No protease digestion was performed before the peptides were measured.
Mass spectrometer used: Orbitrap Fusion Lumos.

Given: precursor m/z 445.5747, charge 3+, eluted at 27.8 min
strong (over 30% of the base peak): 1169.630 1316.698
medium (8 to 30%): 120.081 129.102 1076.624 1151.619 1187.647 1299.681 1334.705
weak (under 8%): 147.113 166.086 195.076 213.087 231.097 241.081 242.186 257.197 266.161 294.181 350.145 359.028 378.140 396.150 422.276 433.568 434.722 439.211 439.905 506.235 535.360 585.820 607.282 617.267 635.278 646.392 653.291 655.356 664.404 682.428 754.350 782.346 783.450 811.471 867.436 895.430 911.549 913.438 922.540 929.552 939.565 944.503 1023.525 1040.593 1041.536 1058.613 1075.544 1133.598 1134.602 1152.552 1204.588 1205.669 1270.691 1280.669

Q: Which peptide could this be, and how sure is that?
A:
#1 EEHKEFLKKF	99%

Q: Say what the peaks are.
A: imm F 120.081; y1 166.086; a2 231.097; b2-H2O 241.081; LK internal 242.186; KK internal 257.197; HK internal 266.161; y2 294.181; b3-H2O 378.140; b3 396.150; y3 422.276; b4-H2O 506.235; y4 535.360; b5-H2O 635.278; b5 653.291; y5 682.428; b6-H2O 782.346; y6 811.471; b7-H2O 895.430; b7 913.438; y7-NH3 922.540; y7 939.565; b8-H2O 1023.525; b8 1041.536; y8-H2O 1058.613; y8 1076.624; b9-H2O 1151.619; b9 1169.630; y9-H2O 1187.647; y9 1205.669; parent 1334.705

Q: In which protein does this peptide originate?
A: SMC5-SMC6 complex localization factor protein 2 (SLF2, Q8IX21), residues 719 to 728.